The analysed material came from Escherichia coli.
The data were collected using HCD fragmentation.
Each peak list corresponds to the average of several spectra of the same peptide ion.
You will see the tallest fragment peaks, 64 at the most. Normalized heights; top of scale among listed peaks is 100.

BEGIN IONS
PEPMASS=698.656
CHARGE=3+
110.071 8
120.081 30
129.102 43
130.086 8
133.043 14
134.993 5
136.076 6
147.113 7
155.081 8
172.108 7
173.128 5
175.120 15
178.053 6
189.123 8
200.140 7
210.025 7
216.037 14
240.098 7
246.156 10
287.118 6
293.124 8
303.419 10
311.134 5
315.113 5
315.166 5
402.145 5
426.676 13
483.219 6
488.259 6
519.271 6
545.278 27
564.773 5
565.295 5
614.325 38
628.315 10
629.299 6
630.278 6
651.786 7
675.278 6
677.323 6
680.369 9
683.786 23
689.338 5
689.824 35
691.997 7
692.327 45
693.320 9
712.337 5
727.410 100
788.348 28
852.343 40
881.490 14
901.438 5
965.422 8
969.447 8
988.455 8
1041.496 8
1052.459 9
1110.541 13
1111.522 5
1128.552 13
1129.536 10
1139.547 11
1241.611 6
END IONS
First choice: SGARIEIPGC[+58.0055]SLC[+57.0215]M[+15.9949]GNQAR
Confidence: 0.99
Other contenders: none
Modifications: carboxymethylation on C10, carbamidomethylation on C13 and oxidation on M14; Monoisotopic mass: 2092.9452 Da; Share of listed intensity explained: 47%; Species: Escherichia coli; Residues the ladder does not order: S1-E6, P8-G9, C13-M14, N16-Q17
Annotation: immonium C(cam) (133.043), int PG (155.081), y1 (175.120), y2 (246.156), y7++ (426.676), y8++ (483.219), y4 (488.259), y5 (545.278), b6 (614.325), y6-CH4SO (628.315), prec-CH4SO+++ (677.323), b13-NH3++ (693.320), b7 (727.410), y7-CH4SO (788.348), y7 (852.343), b9 (881.490), y8-CH4SO (901.438), y8 (965.422), y9-CH4SO (988.455), y9 (1052.459), b11-H2O (1111.522), b11 (1129.536)